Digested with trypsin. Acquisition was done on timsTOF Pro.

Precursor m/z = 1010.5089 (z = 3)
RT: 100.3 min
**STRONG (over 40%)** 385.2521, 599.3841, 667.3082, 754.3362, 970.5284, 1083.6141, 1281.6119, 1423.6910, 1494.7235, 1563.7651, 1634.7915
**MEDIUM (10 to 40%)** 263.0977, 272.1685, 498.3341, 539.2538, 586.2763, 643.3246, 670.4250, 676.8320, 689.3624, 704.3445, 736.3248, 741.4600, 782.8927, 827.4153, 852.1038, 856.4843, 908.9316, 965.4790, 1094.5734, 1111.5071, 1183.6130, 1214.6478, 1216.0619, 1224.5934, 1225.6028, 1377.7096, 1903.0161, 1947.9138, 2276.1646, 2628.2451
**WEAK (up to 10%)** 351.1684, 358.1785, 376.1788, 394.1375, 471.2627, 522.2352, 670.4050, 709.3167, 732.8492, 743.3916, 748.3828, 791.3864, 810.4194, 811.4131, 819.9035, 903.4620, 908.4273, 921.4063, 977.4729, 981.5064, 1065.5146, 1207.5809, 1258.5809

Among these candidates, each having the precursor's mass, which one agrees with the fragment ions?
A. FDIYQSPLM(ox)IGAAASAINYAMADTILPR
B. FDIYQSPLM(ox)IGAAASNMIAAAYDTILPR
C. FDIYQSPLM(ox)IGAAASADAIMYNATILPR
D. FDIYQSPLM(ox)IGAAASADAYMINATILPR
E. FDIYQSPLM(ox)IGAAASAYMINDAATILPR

Choose E, FDIYQSPLM(ox)IGAAASAYMINDAATILPR.

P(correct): 99%
Labelled peaks:
ion	m/z
y(9)	970.53
b(16)-H2O	1634.79
y(5)	599.38
b(13)	1423.69
b(5)	667.31
b(14)	1494.72
b(11)	1281.61
y(10)	1083.61
y(3)	385.25
b(15)-H2O	1563.77
b(6)	754.34
y(6)	670.43
y(2)	272.17
y(22)	2276.16
y(8)	856.48
y(7)	741.46
b(25)-NH3	2628.25
y(11)	1214.65
y(12)	1377.71
y(4)	498.33
b(6)-H2O	736.32
b(9)	1111.51
b(10)	1224.59
b(10) iso1	1225.60
b(4)	539.25
b(2)	263.10
y(12)²⁺	689.36
b(10)-NH3	1207.58
b(3)	376.18
y(18)²⁺	903.46
int. YMIN	522.24
b(3)-H2O	358.18
int. PLM(ox)I	471.26